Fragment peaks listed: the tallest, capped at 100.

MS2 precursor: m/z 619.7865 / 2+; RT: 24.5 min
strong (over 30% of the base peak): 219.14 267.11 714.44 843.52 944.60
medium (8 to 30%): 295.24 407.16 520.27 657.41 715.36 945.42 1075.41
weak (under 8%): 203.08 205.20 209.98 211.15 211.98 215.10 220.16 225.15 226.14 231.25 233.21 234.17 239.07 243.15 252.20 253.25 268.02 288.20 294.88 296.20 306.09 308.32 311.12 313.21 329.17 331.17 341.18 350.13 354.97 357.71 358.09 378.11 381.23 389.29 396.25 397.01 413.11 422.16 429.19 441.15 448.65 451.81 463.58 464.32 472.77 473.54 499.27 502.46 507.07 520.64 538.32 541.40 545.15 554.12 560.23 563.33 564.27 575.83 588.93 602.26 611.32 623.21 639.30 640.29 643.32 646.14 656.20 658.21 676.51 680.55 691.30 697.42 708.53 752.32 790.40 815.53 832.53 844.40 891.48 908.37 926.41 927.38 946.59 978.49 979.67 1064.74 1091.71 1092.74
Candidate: YMTEGHLTMR (very strong)
Theoretical neutral mass: 1237.5584 Da
Bonds covered: 8 of 9
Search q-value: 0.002
Source protein: Dual specificity tyrosine-phosphorylation-regulated kinase 1A (DYRK1A, Q13627)
Species: Homo sapiens
Neutral mass: 1237.558 Da
Order not shown by the fragments: M9-R10
Interpreted peaks: 267.11 [a2+] | 295.24 [b2+] | 306.09 [y2+] | 396.25 [b3+] | 407.16 [y3+] | 520.27 [y4+] | 657.41 [y5+] | 658.21 [y5+ isotope] | 714.44 [y6+] | 715.36 [y6+ isotope] | 832.53 [b7+] | 843.52 [y7+] | 844.40 [y7+ isotope] | 944.60 [y8+] | 945.42 [y8+ isotope] | 1075.41 [y9+]

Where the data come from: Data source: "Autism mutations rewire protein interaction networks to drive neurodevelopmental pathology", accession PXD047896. Organism of origin: Homo sapiens. Sample conditions: method: Orbitrap Fusion Lumos, label-free. The digesting enzyme was trypsin. Fragmentation technique: HCD. Fragment masses are of low resolution, good to about 0.5 m/z.